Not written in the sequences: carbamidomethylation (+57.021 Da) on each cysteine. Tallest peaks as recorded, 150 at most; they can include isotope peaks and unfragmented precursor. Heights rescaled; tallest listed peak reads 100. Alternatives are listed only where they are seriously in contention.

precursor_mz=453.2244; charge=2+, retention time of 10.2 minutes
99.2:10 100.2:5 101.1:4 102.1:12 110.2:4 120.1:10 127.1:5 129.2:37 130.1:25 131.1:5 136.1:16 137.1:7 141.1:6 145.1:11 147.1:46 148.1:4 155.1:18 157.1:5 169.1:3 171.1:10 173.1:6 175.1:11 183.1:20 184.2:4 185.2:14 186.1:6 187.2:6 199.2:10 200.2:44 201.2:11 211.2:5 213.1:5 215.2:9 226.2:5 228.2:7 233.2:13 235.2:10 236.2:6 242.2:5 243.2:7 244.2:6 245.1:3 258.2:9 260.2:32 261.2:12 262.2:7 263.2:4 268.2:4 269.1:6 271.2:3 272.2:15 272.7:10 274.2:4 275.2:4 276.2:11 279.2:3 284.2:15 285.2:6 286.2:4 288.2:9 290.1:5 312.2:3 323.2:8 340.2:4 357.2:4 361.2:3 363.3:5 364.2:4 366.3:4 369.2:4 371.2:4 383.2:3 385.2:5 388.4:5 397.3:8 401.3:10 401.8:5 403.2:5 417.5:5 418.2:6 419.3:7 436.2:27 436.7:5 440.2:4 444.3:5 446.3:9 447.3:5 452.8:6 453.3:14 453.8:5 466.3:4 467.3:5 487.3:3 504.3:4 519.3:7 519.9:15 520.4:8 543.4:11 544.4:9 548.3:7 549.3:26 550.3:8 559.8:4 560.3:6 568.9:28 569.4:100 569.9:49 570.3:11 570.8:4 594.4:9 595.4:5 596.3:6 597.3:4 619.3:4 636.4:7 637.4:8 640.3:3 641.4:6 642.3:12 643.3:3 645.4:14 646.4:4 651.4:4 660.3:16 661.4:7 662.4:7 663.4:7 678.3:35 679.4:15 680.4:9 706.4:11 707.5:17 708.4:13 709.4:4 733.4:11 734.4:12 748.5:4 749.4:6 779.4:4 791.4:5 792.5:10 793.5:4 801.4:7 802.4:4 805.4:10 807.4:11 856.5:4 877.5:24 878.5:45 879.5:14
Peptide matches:
#1 NLELCEK | 99%
Mods: only the fixed ones; Error: +2.0 ppm; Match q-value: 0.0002; Source protein: Oxidoreductase domain protein (Nmar_0171, A9A1U6); Measured neutral mass: 904.434 Da
Ions assigned:
129.2  y1-H2O
147.1  y1
200.2  a2
211.2  b2-NH3
228.2  b2
258.2  y2-H2O
276.2  y2
340.2  b3-NH3
357.2  b3
436.2  y3
549.3  y4
550.3  y4+i
660.3  y5-H2O
678.3  y5
679.4  y5+i
791.4  y6

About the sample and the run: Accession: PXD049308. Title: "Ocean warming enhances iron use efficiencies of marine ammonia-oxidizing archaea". Sample source (organism): Nitrosopumilus maritimus SCM1. The sample: strain: SCM1; material: whole cells; medium: trace metal clean medium with 1 mM ammonia. Digest: trypsin. The measurements were made on Orbitrap Fusion. Expect fragment mass errors of up to 0.5 m/z.